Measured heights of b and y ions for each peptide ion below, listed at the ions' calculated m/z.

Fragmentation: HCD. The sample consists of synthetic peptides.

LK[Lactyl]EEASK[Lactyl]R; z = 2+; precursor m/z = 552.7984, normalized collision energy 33
175.1190 ... 6 = y1
314.2074 ... 20 = b2
375.2350 ... 2 = y2
396.1983 ... 1 = y6++
443.2500 ... 5 = b3
462.2671 ... 8 = y3
496.2564 ... 11 = y7++
533.3042 ... 16 = y4
572.2926 ... 1 = b4
643.3297 ... 1 = b5
662.3468 ... 30 = y5
791.3893 ... 100 = y6
991.5055 ... 15 = y7

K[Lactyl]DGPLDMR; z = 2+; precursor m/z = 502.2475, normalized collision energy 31
175.1190 ... 40 = y1
306.1594 ... 88 = y2
316.1503 ... 31 = b2
349.6714 ... 1 = b6++
373.1718 ... 16 = b3
421.1864 ... 16 = y3
470.2245 ... 10 = b4
534.2704 ... 5 = y4
583.3086 ... 1 = b5
631.3232 ... 18 = y5
688.3447 ... 100 = y6
698.3356 ... 5 = b6

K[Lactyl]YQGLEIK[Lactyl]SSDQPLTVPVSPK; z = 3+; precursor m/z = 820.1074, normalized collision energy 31
147.1128 ... 48 = y1
244.1656 ... 59 = y2
331.1976 ... 65 = y3
364.1867 ... 35 = b2
430.2660 ... 10 = y4
469.2895 ... 14 = y9++
492.2453 ... 8 = b3
527.3188 ... 100 = y5
549.2667 ... 6 = b4
596.3164 ... 9 = b9++
626.3872 ... 17 = y6
634.3483 ... 3 = y12++
662.3508 ... 9 = b5
697.3459 ... 7 = b11++
727.4349 ... 31 = y7
791.3934 ... 20 = b6
840.5189 ... 14 = y8
866.4436 ... 1 = b14++
904.4775 ... 10 = b7
937.5717 ... 65 = y9
966.5016 ... 13 = b16++
1065.6302 ... 3 = y10
1104.5935 ... 8 = b8
1108.0782 ... 2 = b19++
1191.6256 ... 2 = b9
1278.6576 ... 3 = b10
1354.7213 ... 11 = y13
1393.6846 ... 1 = b11
1521.7432 ... 7 = b12

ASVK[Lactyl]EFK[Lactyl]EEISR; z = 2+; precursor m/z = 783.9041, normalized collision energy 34
159.0764 ... 8 = b2
175.1190 ... 28 = y1
258.1448 ... 6 = b3
262.1510 ... 19 = y2
375.2350 ... 12 = y3
458.2609 ... 5 = b4
490.7560 ... 2 = y7++
504.2776 ... 16 = y4
587.3035 ... 2 = b5
633.3203 ... 25 = y5
655.3353 ... 5 = y9++
833.4363 ... 34 = y6
980.5048 ... 80 = y7
1109.5474 ... 100 = y8
1309.6635 ... 53 = y9
1408.7318 ... 8 = y10

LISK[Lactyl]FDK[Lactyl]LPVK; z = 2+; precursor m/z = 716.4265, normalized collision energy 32
147.1128 ... 54 = y1
227.1754 ... 60 = b2
246.1812 ... 5 = y2
314.2074 ... 13 = b3
331.1996 ... 1 = b5++
343.2340 ... 88 = y3
386.2342 ... 4 = y6++
456.3181 ... 19 = y4
459.7684 ... 1 = y7++
514.3235 ... 8 = b4
545.3132 ... 3 = b8++
559.8264 ... 10 = y8++
593.8395 ... 1 = b9++
603.3425 ... 12 = y9++
656.4341 ... 24 = y5
659.8845 ... 1 = y10++
661.3920 ... 5 = b5
771.4611 ... 47 = y6
776.4189 ... 6 = b6
918.5295 ... 97 = y7
976.5350 ... 4 = b7
1089.6190 ... 1 = b8
1118.6456 ... 17 = y8
1186.6718 ... 1 = b9
1205.6776 ... 100 = y9
1318.7617 ... 3 = y10

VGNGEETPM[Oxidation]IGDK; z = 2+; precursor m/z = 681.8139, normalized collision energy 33
147.1128 ... 14 = y1
157.0972 ... 22 = b2
262.1397 ... 7 = y2
271.1401 ... 9 = b3
319.1612 ... 36 = y3
328.1616 ... 5 = b4
338.6703 ... 3 = y6++
432.2453 ... 20 = y4
457.2041 ... 3 = b5
579.2807 ... 5 = y5
586.2467 ... 2 = b6
676.3334 ... 100 = y6
687.2944 ... 2 = b7
777.3811 ... 40 = y7
906.4237 ... 43 = y8
1035.4663 ... 14 = y9
1092.4878 ... 32 = y10
1206.5306 ... 5 = y11
1263.5521 ... 19 = y12

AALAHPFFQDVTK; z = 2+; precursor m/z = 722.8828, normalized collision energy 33
143.0815 ... 7 = b2
147.1128 ... 23 = y1
248.1605 ... 31 = y2
256.1656 ... 30 = b3
327.2027 ... 8 = b4
347.2289 ... 13 = y3
462.2558 ... 7 = y4
464.2616 ... 37 = b5
491.2556 ... 5 = y8++
492.2585 ... 3 = b9++
549.7720 ... 3 = b10++
559.7851 ... 9 = y9++
561.3143 ... 2 = b6
590.3144 ... 5 = y5
649.8300 ... 1 = b12++
651.8457 ... 3 = y11++
687.3643 ... 2 = y12++
708.3828 ... 4 = b7
737.3828 ... 13 = y6
855.4512 ... 5 = b8
884.4512 ... 10 = y7
981.5040 ... 100 = y8
983.5098 ... 16 = b9
1098.5367 ... 29 = b10
1118.5629 ... 12 = y9
1189.6000 ... 9 = y10
1197.6051 ... 8 = b11
1298.6528 ... 2 = b12
1302.6841 ... 1 = y11

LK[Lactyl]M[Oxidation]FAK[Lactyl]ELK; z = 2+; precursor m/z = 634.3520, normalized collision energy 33
147.1128 ... 100 = y1
260.1969 ... 49 = y2
314.2074 ... 66 = b2
389.2395 ... 7 = y3
461.2428 ... 8 = b3
504.7572 ... 18 = b7++
577.8099 ... 33 = y8++
589.3555 ... 16 = y4
608.3112 ... 9 = b4
660.3926 ... 18 = y5
679.3484 ... 13 = b5
807.4611 ... 54 = y6
954.4965 ... 67 = y7
1008.5070 ... 14 = b7
1121.5911 ... 12 = b8
1154.6125 ... 22 = y8